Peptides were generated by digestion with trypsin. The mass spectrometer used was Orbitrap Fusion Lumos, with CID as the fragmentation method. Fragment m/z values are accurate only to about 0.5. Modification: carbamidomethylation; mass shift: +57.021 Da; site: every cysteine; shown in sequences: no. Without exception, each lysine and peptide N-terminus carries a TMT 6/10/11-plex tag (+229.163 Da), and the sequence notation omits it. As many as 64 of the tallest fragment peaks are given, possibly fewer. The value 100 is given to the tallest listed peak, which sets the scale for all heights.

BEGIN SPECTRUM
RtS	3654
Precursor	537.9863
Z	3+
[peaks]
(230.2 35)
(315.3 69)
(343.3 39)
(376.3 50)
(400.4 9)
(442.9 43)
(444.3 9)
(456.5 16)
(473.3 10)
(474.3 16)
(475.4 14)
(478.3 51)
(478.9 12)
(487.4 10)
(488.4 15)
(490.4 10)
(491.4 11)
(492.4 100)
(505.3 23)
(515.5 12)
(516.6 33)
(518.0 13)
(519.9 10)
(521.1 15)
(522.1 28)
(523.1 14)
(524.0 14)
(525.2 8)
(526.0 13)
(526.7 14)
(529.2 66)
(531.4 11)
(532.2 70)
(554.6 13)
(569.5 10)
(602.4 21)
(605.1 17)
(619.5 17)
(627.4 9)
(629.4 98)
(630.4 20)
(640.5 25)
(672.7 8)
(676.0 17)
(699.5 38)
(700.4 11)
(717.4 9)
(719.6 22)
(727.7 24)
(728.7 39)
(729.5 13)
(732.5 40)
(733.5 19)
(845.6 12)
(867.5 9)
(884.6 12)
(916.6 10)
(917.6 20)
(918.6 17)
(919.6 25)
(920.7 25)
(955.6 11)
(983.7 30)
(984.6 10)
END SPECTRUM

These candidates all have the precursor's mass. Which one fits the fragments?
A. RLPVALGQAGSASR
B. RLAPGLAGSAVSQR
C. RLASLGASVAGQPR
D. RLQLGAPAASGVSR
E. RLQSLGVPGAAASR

E
The counts of b and y ions that match are 5 for A, 5 for B, 6 for C, 5 for D and 15 for E.

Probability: 99%
Peak labels:
- y7, 629.4
- y7++, 315.3
- y8, 728.7
- b3, 627.4
- b6, 884.6
- b6++, 442.9
- b7, 983.7
- b7++, 492.4
- b9++, 569.5
- b11++, 640.5
- b12++, 676.0
- b13++, 719.6
- b6-NH3, 867.5
- b10++ or y13-H2O++, 605.1
- y7 M+1, 630.4
- y8 M+1, 729.5
- b7 M+1, 984.6